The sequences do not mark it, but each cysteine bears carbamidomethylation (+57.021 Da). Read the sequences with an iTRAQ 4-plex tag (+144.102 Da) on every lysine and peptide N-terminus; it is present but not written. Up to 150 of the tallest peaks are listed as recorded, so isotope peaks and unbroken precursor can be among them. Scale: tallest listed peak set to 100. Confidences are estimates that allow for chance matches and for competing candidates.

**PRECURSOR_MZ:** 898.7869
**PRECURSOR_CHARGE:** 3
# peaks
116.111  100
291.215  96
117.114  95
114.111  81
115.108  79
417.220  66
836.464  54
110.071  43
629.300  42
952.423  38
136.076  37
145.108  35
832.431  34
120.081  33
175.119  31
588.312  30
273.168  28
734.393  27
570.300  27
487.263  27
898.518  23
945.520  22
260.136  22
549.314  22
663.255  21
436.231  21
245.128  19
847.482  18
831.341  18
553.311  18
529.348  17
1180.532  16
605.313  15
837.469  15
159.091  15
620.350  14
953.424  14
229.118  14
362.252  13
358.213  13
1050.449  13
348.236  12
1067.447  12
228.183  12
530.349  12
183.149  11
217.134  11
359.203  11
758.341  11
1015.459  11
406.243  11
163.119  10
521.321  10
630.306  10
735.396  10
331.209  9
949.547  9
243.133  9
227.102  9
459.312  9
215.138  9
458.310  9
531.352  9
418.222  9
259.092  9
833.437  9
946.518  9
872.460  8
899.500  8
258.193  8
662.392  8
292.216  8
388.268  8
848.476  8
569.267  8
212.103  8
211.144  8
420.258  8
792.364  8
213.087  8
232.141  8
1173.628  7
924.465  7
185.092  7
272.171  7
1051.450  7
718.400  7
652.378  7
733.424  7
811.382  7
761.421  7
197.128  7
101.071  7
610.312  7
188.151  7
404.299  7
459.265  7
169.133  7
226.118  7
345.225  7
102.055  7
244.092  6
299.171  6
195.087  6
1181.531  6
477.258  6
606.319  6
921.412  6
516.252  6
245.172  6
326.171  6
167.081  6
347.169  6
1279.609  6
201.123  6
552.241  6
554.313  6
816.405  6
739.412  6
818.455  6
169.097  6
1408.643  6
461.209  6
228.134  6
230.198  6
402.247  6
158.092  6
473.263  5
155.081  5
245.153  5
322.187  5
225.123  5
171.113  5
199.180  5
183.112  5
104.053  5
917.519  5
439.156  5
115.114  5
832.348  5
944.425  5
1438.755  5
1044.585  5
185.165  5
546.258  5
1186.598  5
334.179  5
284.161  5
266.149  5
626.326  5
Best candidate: DVQTPFLVELEVLDGHEPDGGQR
Reliability: confident
Mods: only the fixed ones
Elemental formula: C115[13C]3H184N31[15N]O40
Theoretical neutral mass: 2693.3419 Da
Backbone bonds with an ion: 17 of 22
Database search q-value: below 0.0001
Source protein: Acyl-coenzyme A thioesterase 2, mitochondrial (Acot2, Q9QYR9)
Neutral mass: 2693.339 Da
Ion assignments:
mz,ion
101.071,imm(Q)
102.055,imm(E)
110.071,imm(H)
114.111,reporter
115.108,reporter
115.114,reporter
116.111,reporter
117.114,reporter
120.081,imm(F)
145.108,intact tag
158.092,y1-NH3
175.119,y1
232.141,a1
260.136,b1
331.209,a2
358.213,internal PFL
359.203,b2
417.220,y4
418.222,y4 13C
439.156,internal DGHE
459.265,a3
487.263,b3
570.300,b4-H2O
588.312,b4
629.300,y6
630.306,y6 13C
758.341,y7
832.431,b6
833.437,b6 13C
917.519,a7
945.520,b7
946.518,b7 13C
952.423,y9
953.424,y9 13C
1044.585,b8
1067.447,y10
1173.628,b9
1180.532,y11
1181.531,y11 13C
1279.609,y12
1408.643,y13

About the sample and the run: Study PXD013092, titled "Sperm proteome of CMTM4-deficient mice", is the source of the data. Material from Mus musculus was analysed. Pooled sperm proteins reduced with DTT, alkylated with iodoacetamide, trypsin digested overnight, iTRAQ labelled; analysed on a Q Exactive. Sample conditions: material: sperm; itraq mix: Cmtm4 knockout and wild type. Protein digestion was performed with trypsin. Instrument used: Q Exactive.